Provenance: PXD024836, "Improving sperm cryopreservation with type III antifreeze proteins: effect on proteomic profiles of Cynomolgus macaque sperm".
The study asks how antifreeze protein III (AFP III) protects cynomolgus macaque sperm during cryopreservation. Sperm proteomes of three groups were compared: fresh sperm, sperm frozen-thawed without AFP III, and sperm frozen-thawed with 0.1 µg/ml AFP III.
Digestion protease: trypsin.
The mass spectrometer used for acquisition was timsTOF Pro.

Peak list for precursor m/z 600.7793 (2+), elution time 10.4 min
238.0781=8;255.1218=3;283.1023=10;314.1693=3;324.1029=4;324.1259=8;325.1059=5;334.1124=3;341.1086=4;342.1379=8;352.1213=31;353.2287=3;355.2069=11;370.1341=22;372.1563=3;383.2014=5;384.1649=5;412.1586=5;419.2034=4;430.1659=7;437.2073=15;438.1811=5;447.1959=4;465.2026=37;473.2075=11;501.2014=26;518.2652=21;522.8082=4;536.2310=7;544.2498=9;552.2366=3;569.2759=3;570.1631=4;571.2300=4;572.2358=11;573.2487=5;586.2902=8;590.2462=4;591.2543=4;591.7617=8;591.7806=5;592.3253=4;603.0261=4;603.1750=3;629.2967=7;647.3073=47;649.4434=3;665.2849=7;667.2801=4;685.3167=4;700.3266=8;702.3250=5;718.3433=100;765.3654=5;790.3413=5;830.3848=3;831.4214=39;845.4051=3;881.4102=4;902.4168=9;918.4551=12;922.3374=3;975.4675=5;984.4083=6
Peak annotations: {"y3": 355.2069, "y4": 518.2652, "y5": 647.3073, "y6": 718.3433, "y7": 831.4214, "y8": 918.4551, "y9": 975.4675, "b4": 283.1023, "b5": 370.1341, "y5-H2O": 629.2967, "y6-H2O": 700.3266, "b5-H2O": 352.1213, "b6-H2O": 465.2026, "b7-H2O": 536.2310, "b8-H2O": 665.2849, "a5": 342.1379, "prec-H2O²⁺": 591.7806, "int. LAE": 314.1693, "int. EYH-H2O": 412.1586, "int. EYH": 430.1659, "int. AEYH": 501.2014}
Proposed sequence: (pyro)-EGGGSLAEYHAK (0.75)
Measured neutral mass: 1199.544 Da